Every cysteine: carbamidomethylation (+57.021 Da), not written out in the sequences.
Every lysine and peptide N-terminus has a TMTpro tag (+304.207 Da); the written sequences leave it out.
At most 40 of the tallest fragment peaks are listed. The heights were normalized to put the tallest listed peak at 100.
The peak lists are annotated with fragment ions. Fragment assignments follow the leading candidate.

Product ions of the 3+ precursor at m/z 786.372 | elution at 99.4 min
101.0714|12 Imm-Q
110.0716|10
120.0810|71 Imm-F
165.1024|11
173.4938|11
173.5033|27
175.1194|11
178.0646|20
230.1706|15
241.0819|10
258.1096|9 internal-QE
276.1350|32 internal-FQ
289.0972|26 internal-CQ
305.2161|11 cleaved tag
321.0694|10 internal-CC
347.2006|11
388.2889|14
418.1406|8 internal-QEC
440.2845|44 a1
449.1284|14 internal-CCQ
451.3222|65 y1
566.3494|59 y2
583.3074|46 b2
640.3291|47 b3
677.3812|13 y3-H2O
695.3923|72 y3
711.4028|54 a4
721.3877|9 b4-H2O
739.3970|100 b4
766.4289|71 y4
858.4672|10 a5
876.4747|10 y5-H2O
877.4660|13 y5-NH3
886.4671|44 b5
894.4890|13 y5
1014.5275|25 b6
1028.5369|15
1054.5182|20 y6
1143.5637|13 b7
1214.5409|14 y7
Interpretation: YN[Deamidated]GVFQECCQAEDK
Estimated probability: 98%
Alternatives: none close
PTMs: deamidation on N2
Elemental formula: C88[13C]14H155N21[15N]4O34S2
Calculated mass: 2356.0961 Da
Matched intensity: 86%
Backbone bonds with an ion: 12 of 13
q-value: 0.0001
Protein's organism: Bos taurus
Observed mass: 2356.094 Da
Order taken from the database: Y1-N2

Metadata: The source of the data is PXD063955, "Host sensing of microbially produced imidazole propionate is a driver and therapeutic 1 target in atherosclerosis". Taxon: Mus musculus. For digestion, trypsin was used. Acquisition: HCD on Orbitrap Fusion.